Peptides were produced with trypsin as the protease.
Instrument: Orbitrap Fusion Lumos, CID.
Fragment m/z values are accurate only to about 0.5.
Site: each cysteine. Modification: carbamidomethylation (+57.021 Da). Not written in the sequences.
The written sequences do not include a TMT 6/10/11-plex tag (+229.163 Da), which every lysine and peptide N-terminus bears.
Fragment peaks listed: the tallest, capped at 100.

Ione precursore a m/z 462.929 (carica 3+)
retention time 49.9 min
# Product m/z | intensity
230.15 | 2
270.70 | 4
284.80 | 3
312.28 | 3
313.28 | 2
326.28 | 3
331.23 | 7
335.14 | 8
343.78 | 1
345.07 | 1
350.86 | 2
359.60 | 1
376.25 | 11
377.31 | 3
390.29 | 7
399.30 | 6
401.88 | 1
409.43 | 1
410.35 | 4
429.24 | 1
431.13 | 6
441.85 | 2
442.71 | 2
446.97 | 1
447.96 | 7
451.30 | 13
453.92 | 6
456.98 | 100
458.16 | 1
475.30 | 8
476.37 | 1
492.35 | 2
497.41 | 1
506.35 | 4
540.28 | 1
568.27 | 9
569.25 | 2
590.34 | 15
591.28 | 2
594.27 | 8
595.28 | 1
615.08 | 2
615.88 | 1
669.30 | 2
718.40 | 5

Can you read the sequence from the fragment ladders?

The neutral mass calculated from the precursor m/z 462.929 and charge 3+ is 1385.765 Da.

From the C-terminus, the y series, with water plus one proton (19.018) as its origin:
y1 376.25: +357.23 = K(+229.16)
y2 475.30: +99.05 = V
y3 590.34: +115.04 = D
y4 718.40: +128.06 = Q
Mass difference, last y ion to MH+: 668.37 = residues not identified by this step

b ladder, read from the N-terminal end, beginning with a proton (1.007):
b2 431.13: +430.12 = a gap, perhaps N + S, after taking off the terminal +229.16
b3 568.27: +137.14 = H
b4 669.30: +101.03 = T

These steps get as far as [430.12]HTQDVK, leaving the gaps open.

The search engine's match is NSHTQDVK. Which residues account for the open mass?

(+229.16)-NS accounts for the 430.12 gap (calc. 430.238).
The whole peptide comes to 1385.767 Da, against 1385.765 measured.

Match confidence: 99%
Marked peaks:
335.14 → b4^2
376.25 → y1
377.31 → y1 M+1
399.30 → b5^2
410.35 → y5^2
431.13 → b2
475.30 → y2
476.37 → y2 M+1
506.35 → b7^2
568.27 → b3
569.25 → b3 M+1
590.34 → y3
591.28 → y3 M+1
669.30 → b4
718.40 → y4